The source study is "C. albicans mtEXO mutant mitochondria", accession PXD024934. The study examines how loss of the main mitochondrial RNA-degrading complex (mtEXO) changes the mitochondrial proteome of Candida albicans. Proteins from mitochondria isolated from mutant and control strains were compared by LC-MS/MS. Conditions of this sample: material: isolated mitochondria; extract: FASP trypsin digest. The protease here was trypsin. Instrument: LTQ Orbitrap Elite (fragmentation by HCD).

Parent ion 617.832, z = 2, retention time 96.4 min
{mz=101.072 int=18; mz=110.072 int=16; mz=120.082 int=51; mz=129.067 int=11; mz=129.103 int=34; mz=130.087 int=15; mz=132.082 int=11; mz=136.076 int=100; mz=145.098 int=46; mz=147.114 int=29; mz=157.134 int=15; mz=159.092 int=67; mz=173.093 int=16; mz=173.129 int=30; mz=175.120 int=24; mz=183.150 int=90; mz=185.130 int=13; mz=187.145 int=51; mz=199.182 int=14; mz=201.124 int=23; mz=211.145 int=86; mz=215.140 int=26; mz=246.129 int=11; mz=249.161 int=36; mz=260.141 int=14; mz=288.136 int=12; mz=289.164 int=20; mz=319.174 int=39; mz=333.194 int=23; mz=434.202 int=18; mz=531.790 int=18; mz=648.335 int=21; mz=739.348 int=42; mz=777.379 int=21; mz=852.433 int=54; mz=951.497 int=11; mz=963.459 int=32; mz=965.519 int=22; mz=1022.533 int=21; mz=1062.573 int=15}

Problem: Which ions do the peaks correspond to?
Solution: y1-H2O (129.10); y1-NH3 (130.09); a2 (145.10); y1 (147.11); Imm-W (159.09); b2 (173.09); y2 (333.19); y9++ (531.79); y6 (739.35); y7 (852.43); y8 (965.52); y9 (1062.57)

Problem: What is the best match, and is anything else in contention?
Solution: TAPLISTSMWK
Est. probability: 99%

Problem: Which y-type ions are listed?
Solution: y1, y2, y6, y7, y8 and y9.